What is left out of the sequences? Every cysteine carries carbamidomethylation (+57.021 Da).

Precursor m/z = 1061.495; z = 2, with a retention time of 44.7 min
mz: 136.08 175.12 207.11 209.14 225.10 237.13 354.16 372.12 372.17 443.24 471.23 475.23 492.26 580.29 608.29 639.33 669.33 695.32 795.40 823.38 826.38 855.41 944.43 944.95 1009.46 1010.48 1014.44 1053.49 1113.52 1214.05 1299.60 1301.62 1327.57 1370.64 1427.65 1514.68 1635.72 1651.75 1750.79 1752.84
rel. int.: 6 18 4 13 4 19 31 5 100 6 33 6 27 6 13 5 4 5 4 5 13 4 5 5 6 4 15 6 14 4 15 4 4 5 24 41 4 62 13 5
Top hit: SFHVHSGAWVCSQFPGYR, 0.99
Molecular formula: C97H132N28O25S
Calculated mass: 2120.9639 Da
Matched intensity: 91%
Cleavages seen: 12 of 17
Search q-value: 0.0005
Termini: one end was not made by the enzyme
Order taken from the database: S1-F2, C11-Q13, P15-Y17
Fragment matches: 136.08 = imm Y | 175.12 = y1 | 207.11 = a2 | 209.14 = internal HV-CO | 225.10 = internal HS | 237.13 = internal HV | 354.16 = b3-H2O | 372.17 = b3 | 443.24 = a4 | 471.23 = b4 | 475.23 = y4-NH3 | 492.26 = y4 | 580.29 = a5 | 608.29 = b5 | 639.33 = y5 | 695.32 = b6 | 823.38 = b8 | 826.38 = y14++ | 944.43 = y16++ | 1009.46 = b9 | 1014.44 = y8 | 1113.52 = y9 | 1299.60 = y10 | 1370.64 = y11 | 1427.65 = y12 | 1514.68 = y13 | 1651.75 = y14 | 1750.79 = y15

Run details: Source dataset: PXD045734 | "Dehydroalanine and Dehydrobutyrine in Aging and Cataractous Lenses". The biological material was derived from Homo sapiens. Enzyme used for proteolysis: trypsin. The fragmentation method was HCD, and the measurements were made on Q Exactive.